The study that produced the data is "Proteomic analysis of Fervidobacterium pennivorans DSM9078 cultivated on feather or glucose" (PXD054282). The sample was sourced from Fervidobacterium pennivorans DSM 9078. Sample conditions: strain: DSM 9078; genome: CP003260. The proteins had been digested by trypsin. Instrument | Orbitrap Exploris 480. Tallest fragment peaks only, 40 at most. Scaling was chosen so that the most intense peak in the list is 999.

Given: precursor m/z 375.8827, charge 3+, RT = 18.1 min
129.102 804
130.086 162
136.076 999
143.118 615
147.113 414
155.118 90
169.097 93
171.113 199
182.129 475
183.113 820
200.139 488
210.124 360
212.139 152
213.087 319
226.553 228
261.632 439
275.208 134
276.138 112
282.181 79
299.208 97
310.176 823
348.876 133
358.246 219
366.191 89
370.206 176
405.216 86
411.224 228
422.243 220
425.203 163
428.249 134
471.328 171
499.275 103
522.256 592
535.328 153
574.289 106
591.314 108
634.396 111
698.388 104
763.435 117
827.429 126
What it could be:
1. KGIEYLM(ox)KK	0.99
Mods: oxidation on M7; Precursor mass error: -0.1 ppm; Cleavages seen: 7 of 8; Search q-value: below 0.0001; Organism: Fervidobacterium pennivorans; Precursor neutral mass: 1124.626 Da; Order taken from the database: G2-I3
Interpreted peaks:
- y1, 147.113
- y2, 275.208
- y3, 422.243
- y4, 535.328
- y5, 698.388
- y6, 827.429
- y8 2+, 499.275
- b3, 299.208
- b4, 428.249
- b5, 591.314
- y1-H2O, 129.102
- y1-NH3, 130.086
- y3-CH4SO, 358.246
- y3-NH3, 405.216
- y4-CH4SO, 471.328
- y5-CH4SO, 634.396
- y6-CH4SO, 763.435
- b2-NH3, 169.097
- b3-NH3, 282.181
- b4-NH3, 411.224
- b5-NH3, 574.289
- precursor-NH3 3+, 370.206
- imm(Y), 136.076